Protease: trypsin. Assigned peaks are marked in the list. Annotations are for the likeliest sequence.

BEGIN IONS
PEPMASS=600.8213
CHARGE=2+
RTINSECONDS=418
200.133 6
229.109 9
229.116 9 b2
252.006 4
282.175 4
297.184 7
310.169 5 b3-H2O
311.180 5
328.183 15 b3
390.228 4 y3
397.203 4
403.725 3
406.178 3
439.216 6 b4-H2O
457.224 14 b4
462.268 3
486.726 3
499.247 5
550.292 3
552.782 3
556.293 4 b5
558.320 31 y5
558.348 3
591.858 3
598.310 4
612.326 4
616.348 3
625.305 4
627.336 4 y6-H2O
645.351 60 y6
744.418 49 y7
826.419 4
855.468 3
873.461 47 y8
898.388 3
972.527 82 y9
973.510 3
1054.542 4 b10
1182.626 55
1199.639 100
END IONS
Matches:
  EVVEVSPAKDK, probability 99%
Monoisotopic mass: 1199.6398 Da
Mass error: -9.8 ppm
Intensity explained: 57%
Backbone bonds with an ion: 7 of 10
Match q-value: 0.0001
Neutral mass: 1199.628 Da